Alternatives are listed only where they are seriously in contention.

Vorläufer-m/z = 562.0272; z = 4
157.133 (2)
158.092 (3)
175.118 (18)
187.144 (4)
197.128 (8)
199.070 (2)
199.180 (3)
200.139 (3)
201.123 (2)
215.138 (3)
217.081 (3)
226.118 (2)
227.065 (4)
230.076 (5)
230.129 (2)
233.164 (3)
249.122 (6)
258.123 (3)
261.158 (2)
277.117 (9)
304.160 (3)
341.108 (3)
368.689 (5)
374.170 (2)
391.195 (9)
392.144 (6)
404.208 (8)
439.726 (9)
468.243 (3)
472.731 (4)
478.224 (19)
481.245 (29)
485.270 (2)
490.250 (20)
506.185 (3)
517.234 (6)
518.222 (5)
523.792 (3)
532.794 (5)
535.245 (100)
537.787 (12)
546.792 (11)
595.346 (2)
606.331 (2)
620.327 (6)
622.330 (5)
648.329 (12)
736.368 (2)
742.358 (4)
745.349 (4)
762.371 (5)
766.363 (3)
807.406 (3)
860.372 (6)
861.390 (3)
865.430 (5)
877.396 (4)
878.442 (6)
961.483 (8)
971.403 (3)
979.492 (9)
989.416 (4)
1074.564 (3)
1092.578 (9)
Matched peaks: {"y1": 175.12, "y2": 304.16, "y3": 391.20, "y4": 478.22, "y5": 535.25, "y6": 648.33, "y7": 762.37, "y8": 877.40, "b4": 485.27, "b5": 622.33, "b6": 736.37, "b6²⁺": 368.69, "b7": 807.41, "b7²⁺": 404.21, "b8": 878.44, "b8²⁺": 439.73, "b9": 979.49, "b9²⁺": 490.25, "b10": 1092.58, "b10²⁺": 546.79, "b11²⁺": 620.33, "b13²⁺": 742.36, "y1-NH3": 158.09, "y3-NH3": 374.17, "y5-H2O": 517.23, "y5-NH3": 518.22, "y7-NH3": 745.35, "y8-NH3": 860.37, "y9-NH3": 989.42, "b2-NH3": 226.12, "b4-NH3": 468.24, "b9-H2O": 961.48, "b9-H2O²⁺": 481.25, "b10-H2O": 1074.56, "b10-H2O²⁺": 537.79, "int TI-CO": 187.14, "int TI-H2O": 197.13, "int SE-H2O": 199.07, "int TI": 215.14, "int SE": 217.08, "int DN": 230.08, "int IF-CO": 233.16, "int FE-CO": 249.12, "int IF": 261.16, "int FE": 277.12, "int FED": 392.14, "int FEDN": 506.19}
Match: KNEIHNAATIFEDNLGSSER
Probability correct: 99%
Modifications: none
Calculated monoisotopic mass: 2244.0771 Da
Precursor error: +1.2 ppm
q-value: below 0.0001
Protein: Uncharacterized protein (PHATRDRAFT_26635, B7FV45)
Protein positions: 279-298
Protein's organism: Phaeodactylum tricornutum

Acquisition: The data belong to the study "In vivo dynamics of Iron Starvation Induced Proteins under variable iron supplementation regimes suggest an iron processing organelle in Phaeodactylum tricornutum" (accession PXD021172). Organism(s): Phaeodactylum tricornutum. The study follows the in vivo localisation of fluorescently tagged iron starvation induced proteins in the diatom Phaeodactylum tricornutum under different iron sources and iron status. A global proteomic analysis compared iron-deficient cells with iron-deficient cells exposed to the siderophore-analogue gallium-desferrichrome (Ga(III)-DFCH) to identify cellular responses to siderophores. Sample conditions: material: cells. The protease here was trypsin. Recorded on Q Exactive Plus.